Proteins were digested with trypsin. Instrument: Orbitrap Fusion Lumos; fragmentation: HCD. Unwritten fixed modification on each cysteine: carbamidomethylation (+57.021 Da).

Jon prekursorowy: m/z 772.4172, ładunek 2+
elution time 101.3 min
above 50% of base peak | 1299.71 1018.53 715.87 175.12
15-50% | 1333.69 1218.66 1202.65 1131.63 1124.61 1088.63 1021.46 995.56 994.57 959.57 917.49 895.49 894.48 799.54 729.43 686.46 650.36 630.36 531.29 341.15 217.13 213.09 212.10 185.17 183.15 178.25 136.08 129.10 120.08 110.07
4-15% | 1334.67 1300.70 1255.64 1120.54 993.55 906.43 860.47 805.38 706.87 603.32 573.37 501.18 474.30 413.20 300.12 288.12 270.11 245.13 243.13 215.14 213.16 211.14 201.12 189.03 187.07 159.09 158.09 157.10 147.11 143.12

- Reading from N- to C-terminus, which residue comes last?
  Arginine, written R.

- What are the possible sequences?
  LPDSLTGMVVGLADR
Match probability: 90%

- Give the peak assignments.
  715.87,y14²⁺
1018.53,y10
175.12,y1
917.49,y9
1333.69,y13
1218.66,y12
1131.63,y11
183.15,a2
531.29,y5
729.43,y7
630.36,y6
211.14,b2
860.47,y8
300.12,PDS internal
413.20,b4
706.87,y14-H2O²⁺
158.09,y1-NH3